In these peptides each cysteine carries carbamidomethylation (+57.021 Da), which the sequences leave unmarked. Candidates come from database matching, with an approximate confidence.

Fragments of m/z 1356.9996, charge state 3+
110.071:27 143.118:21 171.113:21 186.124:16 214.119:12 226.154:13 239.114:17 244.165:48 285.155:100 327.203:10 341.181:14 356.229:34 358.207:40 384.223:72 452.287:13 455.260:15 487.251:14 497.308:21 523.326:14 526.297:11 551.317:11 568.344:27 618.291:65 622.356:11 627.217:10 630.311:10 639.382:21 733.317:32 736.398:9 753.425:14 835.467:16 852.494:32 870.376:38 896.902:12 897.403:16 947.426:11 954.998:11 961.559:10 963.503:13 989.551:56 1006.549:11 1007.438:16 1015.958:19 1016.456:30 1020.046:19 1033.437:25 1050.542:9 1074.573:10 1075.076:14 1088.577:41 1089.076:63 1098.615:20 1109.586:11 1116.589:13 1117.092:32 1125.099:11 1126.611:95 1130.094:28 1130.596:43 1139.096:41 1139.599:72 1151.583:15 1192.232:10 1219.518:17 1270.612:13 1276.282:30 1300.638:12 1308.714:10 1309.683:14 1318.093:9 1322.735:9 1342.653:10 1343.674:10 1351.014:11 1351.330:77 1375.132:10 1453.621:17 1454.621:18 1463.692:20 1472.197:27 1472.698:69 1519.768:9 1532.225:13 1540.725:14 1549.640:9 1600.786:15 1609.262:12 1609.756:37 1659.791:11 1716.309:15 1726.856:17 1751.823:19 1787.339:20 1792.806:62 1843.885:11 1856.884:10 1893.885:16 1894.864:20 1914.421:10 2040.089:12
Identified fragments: 244.17 (y2 +PK) | 358.21 (y3 +N) | 487.25 (y4 +E) | 618.29 (y5 +M) | 733.32 (y6 +D) | 870.38 (y7 +H) | 1033.44 (y8 +Y) | 1219.52 (y9 +W) | 1453.62 (y11 +SF) | 1792.81 (y14 +PLE) | 896.90 (y14²⁺) | 947.43 (y15²⁺ +T) | 1015.96 (y16²⁺ +H) | 1472.20 (y26²⁺) | 1540.73 (y27²⁺ +H) | 1609.26 (y28²⁺ +H) | 171.11 (b2 +GI) | 285.16 (b3 +N) | 384.22 (b4 +V) | 497.31 (b5 +L) | 568.34 (b6 +A) | 639.38 (b7 +A) | 753.43 (b8 +N) | 852.49 (b9 +V) | 989.55 (b10 +H) | 1126.61 (b11 +H) | 1322.74 (b13 +PV) | 963.50 (b20²⁺) | 1020.05 (b21²⁺ +I) | 1088.58 (b22²⁺ +H) | 1139.10 (b23²⁺ +T) | 226.15 (y2-H2O) | 341.18 (y3-NH3) | 1007.44 (y16-NH3²⁺) | 1463.69 (y26-NH3²⁺) | 551.32 (b6-NH3) | 622.36 (b7-NH3) | 736.40 (b8-NH3) | 835.47 (b9-NH3) | 1109.59 (b11-NH3) | 955.00 (b20-NH3²⁺) | 1130.09 (b23-H2O²⁺) | 143.12 (a2) | 356.23 (a4) | 961.56 (a10) | 1098.62 (a11) | 1351.33 (precursor-NH3³⁺) | 186.12 (internal-NV-CO) | 214.12 (internal-NV) | 239.11 (internal-HT) | 327.20 (internal-INV) | 110.07 (Imm-H) | 897.40 (y14²⁺ M+1) | 1016.46 (y16²⁺ M+1) | 1089.08 (b22²⁺ M+1) | 1130.60 (b23-H2O²⁺ M+1) | 1139.60 (b23²⁺ M+1) | 1454.62 (y11 M+1) | 1472.70 (y26²⁺ M+1) | 1609.76 (y28²⁺ M+1)
Hits:
- GINVLAANVHHPVLGMTGSGIHTPLESFWYHDMENPK - secure
PTMs: none
Calculated monoisotopic mass: 4067.9775 Da
Order not fixed by the main ion series: G1-I2, P12-V13, L14-G20, P24-E26, S27-F28, P36-K37

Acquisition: Derived from Homo sapiens. Fragment ions were generated by HCD.